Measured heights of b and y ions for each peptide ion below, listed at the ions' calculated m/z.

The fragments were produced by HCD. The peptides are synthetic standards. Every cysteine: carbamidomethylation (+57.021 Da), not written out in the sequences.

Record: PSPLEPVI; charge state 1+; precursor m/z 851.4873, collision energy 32
754.435: 80 [y7]
720.393: 140 [b7]
667.403: 390 [y6]
621.324: 70 [b6]
524.271: 999 [b5]
457.266: 100 [y4]
395.229: 330 [b4]
328.223: 649 [y3]
282.145: 70 [b3]
231.170: 150 [y2]
185.092: 200 [b2]

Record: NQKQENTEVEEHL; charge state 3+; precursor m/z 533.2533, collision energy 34
1227.549: 20 [y10]
1099.490: 30 [y9]
972.438: 20 [b8]
970.448: 40 [y8]
856.405: 130 [y7]
843.396: 30 [b7]
755.357: 270 [y6]
742.348: 80 [b6]
733.829: 40 [b12^2]
678.326: 110 [y11^2]
628.305: 140 [b5]
626.314: 909 [y5]
527.246: 629 [y4]
499.262: 110 [b4]
422.201: 70 [b7^2]
398.203: 410 [y3]
371.678: 40 [b6^2]
371.204: 70 [b3]
314.656: 20 [b5^2]
313.661: 60 [y5^2]
269.161: 999 [y2]
264.127: 10 [y4^2]
243.109: 270 [b2]
132.102: 40 [y1]

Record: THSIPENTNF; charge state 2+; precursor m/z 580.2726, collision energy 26
994.459: 390 [b9]
880.416: 559 [b8]
779.368: 529 [b7]
721.315: 599 [y6]
665.325: 430 [b6]
536.283: 50 [b5]
497.733: 100 [b9^2]
495.220: 30 [y4]
440.712: 380 [b8^2]
439.230: 999 [b4]
390.188: 180 [b7^2]
381.177: 130 [y3]
333.166: 30 [b6^2]
326.146: 200 [b3]
280.129: 470 [y2]
239.114: 290 [b2]
166.086: 370 [y1]

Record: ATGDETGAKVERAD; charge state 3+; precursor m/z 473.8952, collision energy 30
946.495: 30 [y9]
845.448: 80 [y8]
788.426: 40 [y7]
717.389: 80 [y6]
674.821: 280 [y13^2]
624.297: 999 [y12^2]
595.786: 170 [y11^2]
589.294: 110 [y5]
538.273: 140 [y10^2]
490.226: 50 [y4]
473.751: 250 [y9^2]
423.227: 50 [y8^2]
361.183: 20 [y3]
359.198: 10 [y6^2]
173.092: 120 [b2]

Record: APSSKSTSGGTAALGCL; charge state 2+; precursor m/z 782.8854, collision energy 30
1396.674: 40 [y15]
1273.638: 260 [b15]
1216.617: 420 [b14]
1103.533: 609 [b13]
1032.496: 330 [b12]
961.458: 180 [b11]
906.435: 30 [y10]
860.411: 70 [b10]
819.403: 30 [y9]
803.389: 50 [b9]
747.367: 160 [y16^2]
746.368: 110 [b8]
659.336: 70 [b7]
637.323: 90 [b15^2]
608.812: 110 [b14^2]
604.312: 50 [y6]
558.288: 80 [b6]
552.270: 370 [b13^2]
533.275: 130 [y5]
516.751: 390 [b12^2]
481.233: 130 [b11^2]
471.256: 140 [b5]
462.238: 320 [y4]
349.154: 480 [y3]
343.161: 40 [b4]
292.133: 999 [y2]
256.129: 70 [b3]
169.097: 130 [b2]
132.102: 50 [y1]